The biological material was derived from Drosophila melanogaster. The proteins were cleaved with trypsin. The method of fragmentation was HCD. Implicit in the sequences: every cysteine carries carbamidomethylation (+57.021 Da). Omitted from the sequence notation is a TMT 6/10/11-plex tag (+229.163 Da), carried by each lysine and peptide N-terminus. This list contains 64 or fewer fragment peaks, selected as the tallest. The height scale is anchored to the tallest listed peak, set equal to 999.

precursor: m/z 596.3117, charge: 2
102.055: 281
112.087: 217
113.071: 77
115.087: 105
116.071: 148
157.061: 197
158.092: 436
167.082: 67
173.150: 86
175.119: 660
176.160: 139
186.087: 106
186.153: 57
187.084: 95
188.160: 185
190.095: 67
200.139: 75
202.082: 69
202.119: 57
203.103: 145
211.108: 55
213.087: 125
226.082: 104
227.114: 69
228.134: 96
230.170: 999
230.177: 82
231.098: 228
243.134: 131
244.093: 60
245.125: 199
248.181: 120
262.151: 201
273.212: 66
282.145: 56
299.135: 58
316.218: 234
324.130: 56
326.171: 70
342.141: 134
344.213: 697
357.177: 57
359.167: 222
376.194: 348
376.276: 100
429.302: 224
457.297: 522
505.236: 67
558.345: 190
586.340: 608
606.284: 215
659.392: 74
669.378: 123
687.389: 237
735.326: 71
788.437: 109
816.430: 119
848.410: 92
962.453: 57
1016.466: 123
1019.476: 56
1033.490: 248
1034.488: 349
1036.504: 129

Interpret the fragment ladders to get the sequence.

For the precursor at m/z 596.3117 in charge state 2+, the neutral mass is 1190.609 Da.

Reading the y ions from the C-terminus, with water plus a proton (19.018) as the start:
y1 175.119: +156.101 = R
y2 262.151: +87.032 = S
y3 376.194: +114.043 = N
y4 505.236: +129.042 = E
y5 606.284: +101.048 = T
y6 735.326: +129.042 = E
y7 848.410: +113.084 = L/I
Final y -> MH+: 343.21 = N with the terminal +229.16

From a start of one proton (1.007), the b ions read from the N-terminal end:
b1 344.213: +343.206 = N with the terminal +229.16
b2 457.297: +113.084 = L/I
b3 586.340: +129.043 = E
b4 687.389: +101.049 = T
b5 816.430: +129.041 = E
Interval from the last b ion to the full peptide (MH+ less H2O): 357.18 = an unresolved gap

The match is NLETENSR (calculated mass 1190.609 Da). Note that the steps do not separate L from I.

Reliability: confident, 99%
Assigned peaks: 102.06 [imm(E)] | 112.09 [imm(R-NH3)] | 158.09 [y1-NH3] | 175.12 [y1] | 202.08 [internal NS] | 203.10 [internal ET-CO] | 213.09 [internal ET-H2O] | 226.08 [internal EN-H2O] | 230.17 [tag ion] | 231.10 [internal ET] | 243.13 [internal LE] | 244.09 [internal EN] | 245.13 [y2-NH3] | 262.15 [y2] | 316.22 [a1] | 344.21 [b1] | 359.17 [y3-NH3] | 376.19 [y3] | 429.30 [a2] | 457.30 [b2] | 505.24 [y4] | 558.35 [a3] | 586.34 [b3] | 606.28 [y5] | 659.39 [a4] | 669.38 [b4-H2O] | 687.39 [b4] | 735.33 [y6] | 788.44 [a5] | 816.43 [b5] | 848.41 [y7]